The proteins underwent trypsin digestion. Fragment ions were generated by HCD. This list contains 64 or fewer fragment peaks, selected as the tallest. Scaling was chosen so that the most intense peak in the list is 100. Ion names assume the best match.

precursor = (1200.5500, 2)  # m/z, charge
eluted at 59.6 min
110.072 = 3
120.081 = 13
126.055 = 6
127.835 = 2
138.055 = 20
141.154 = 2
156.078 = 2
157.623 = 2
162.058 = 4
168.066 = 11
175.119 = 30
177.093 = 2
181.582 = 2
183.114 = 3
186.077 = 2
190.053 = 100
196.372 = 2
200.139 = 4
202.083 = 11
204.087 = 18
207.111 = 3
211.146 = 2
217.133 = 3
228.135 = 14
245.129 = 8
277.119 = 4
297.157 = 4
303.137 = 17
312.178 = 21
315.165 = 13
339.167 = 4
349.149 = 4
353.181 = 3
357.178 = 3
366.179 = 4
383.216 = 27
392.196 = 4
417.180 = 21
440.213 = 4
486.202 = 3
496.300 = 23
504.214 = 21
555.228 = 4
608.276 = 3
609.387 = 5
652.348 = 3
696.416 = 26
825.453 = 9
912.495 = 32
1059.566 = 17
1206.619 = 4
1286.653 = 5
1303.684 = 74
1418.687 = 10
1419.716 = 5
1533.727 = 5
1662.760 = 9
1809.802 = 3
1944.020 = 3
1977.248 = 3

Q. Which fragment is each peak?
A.
| m/z | ion |
|---|---|
| 175.119 | y1 +R |
| 312.178 | y2 +H |
| 383.216 | y3 +A |
| 496.300 | y4 +L |
| 609.387 | y5 +I |
| 696.416 | y6 +S |
| 825.453 | y7 +E |
| 912.495 | y8 +S |
| 1059.566 | y9 +F |
| 1206.619 | y10 +F |
| 1303.684 | y11 +P |
| 652.348 | y11++ |
| 1418.687 | y12 +D |
| 1533.727 | y13 +D |
| 1662.760 | y14 +E |
| 190.053 | b1 +[+42.0106]-M[+15.9949] |
| 303.137 | b2 +L |
| 417.180 | b3 +N |
| 504.214 | b4 +S |
| 1286.653 | y11-NH3 |
| 353.181 | b3-CH4SO |
| 440.213 | b4-CH4SO |
| 486.202 | b4-H2O |
| 162.058 | a1 |
| 200.139 | internal LN-CO |
| 202.083 | internal NS |
| 217.133 | internal PF-CO |
| 228.135 | internal LN |
| 245.129 | internal PF |
| 277.119 | internal FE |
| 297.157 | internal LNS-H2O |
| 315.165 | internal LNS |
| 392.196 | internal PFF |
| 608.276 | internal PFFSE |
| 110.072 | Imm-H |
| 120.081 | Imm-F |

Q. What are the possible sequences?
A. [+42.0106]-M[+15.9949]LNSSFEDDPFFSESILAHR
Assignment confidence: firm

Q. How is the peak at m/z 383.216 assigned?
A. m/z 383.216, ion y3, the last 3 residues (AHR), charge 1+.

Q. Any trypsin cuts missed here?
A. Zero.

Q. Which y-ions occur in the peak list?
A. y1, y2, y3, y4, y5, y6, y7, y8, y9, y10, y11, y12, y13 and y14.

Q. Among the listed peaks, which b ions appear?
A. b1, b2, b3 and b4.